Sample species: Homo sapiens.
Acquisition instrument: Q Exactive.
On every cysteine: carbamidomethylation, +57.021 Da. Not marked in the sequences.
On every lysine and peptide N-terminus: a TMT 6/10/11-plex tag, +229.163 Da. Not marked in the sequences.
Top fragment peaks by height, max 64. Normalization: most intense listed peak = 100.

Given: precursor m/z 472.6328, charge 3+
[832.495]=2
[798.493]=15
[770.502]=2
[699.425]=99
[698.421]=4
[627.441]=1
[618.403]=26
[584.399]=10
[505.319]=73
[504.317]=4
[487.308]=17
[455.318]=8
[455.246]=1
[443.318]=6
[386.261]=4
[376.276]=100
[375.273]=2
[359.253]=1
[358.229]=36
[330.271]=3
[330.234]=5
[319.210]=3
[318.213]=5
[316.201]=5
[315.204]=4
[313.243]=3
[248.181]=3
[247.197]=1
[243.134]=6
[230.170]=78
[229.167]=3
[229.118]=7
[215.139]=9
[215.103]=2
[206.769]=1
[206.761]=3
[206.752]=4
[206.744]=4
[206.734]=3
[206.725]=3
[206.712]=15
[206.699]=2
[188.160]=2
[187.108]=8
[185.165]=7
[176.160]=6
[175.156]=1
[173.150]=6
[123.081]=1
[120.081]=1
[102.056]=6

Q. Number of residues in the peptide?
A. Residues: 8.

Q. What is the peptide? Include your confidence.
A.
#1 LEINVLEK - very high, 98%

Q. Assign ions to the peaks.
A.
  102.056 E immonium
  215.139 internal EI-CO
  230.170 whole tag
  243.134 internal EI
  376.276 y1
  487.308 y2-H2O
  505.319 y2
  618.403 y3
  699.425 b4
  770.502 a5
  798.493 b5

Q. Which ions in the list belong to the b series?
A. b4 and b5.